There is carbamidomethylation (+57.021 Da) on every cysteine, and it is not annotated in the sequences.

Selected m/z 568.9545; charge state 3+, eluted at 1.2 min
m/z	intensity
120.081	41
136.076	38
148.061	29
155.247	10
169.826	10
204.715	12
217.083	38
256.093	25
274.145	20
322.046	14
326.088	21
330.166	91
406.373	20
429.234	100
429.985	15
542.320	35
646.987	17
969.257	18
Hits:
1. TDIVIQSMANILSGNE | 90%
Modified residues: none
Formula: C71H121N19O27S
Calculated mass: 1703.8400 Da
Precursor mass error: +1.0 ppm
Neutral mass: 1703.842 Da
Order not fixed by the main ion series: T1-D2, Q6-N15
Explained peaks:
- y1 +E, 148.061
- b2 +TD, 217.083
- b3 +I, 330.166
- b4 +V, 429.234
- b5 +I, 542.320

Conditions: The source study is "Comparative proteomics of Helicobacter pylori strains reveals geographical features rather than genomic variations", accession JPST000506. Experimental condition: organism: Helicobacter pylori. Proteins were proteolysed with trypsin.